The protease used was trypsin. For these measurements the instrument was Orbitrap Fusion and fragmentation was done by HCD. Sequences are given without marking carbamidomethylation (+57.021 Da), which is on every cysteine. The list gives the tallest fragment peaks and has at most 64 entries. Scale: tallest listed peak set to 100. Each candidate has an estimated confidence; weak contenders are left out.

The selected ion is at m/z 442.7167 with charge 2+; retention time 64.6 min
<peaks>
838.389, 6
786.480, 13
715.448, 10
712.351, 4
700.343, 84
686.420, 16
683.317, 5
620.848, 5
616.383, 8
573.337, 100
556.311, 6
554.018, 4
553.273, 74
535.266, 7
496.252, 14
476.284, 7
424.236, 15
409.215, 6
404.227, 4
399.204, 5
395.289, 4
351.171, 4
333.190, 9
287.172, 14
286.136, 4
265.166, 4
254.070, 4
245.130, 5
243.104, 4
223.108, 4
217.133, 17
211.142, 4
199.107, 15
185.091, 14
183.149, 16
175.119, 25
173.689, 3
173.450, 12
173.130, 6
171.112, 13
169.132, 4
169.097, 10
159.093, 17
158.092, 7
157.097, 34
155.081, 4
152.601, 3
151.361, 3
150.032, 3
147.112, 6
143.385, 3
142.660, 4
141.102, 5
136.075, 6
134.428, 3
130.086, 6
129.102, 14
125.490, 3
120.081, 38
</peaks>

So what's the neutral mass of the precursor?
Neutral mass: 883.419 Da; formula: (m/z − 1.00728) × 2.

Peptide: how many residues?
Its length is 8 residues.

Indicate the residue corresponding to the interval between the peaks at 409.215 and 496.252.
The two peaks differ by 87.037; this matches serine (S), residue mass 87.032.

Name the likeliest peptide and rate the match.
SPFGSSFR
Posterior probability: 0.99

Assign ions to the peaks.
- 120.08: imm F
- 157.10: a2
- 158.09: y1-NH3
- 175.12: y1
- 185.09: b2
- 217.13: int PF-CO
- 245.13: int PF
- 399.20: y7++
- 409.22: y3
- 496.25: y4
- 535.27: y5-H2O
- 553.27: y5
- 683.32: y6-NH3
- 700.34: y6

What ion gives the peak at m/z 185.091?
For m/z 185.091, the assignment is b2: the first 2 residues (SP), charge 1+.